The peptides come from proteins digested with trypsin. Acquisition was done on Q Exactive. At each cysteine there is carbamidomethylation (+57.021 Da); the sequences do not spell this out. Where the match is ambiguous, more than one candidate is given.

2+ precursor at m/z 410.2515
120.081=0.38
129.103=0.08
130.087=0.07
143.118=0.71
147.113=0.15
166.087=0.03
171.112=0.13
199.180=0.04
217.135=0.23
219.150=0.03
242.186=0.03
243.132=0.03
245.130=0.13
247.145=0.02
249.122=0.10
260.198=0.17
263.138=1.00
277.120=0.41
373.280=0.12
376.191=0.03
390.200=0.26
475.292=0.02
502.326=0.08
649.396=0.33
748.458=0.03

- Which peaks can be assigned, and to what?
    147.113 y1 +K
  260.198 y2 +L
  373.280 y3 +L
  502.326 y4 +E
  649.396 y5 +F
  748.458 y6 +V
  171.112 b2 +AV
  129.103 y1-H2O
  130.087 y1-NH3
  242.186 y2-H2O
  143.118 a2
  219.150 int(VF-CO)
  243.132 int(EL)
  247.145 int(VF)
  249.122 int(FE-CO)
  277.120 int(FE)
  390.200 int(FEL)
  120.081 imm F

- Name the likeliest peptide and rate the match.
  AVFELLK, 0.99

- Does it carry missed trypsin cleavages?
  Zero missed sites.

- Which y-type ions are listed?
  y1, y2, y3, y4, y5 and y6.

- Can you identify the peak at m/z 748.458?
  The ion observed at m/z 748.458 is y6. It represents the last 6 residues (VFELLK), charge 1+.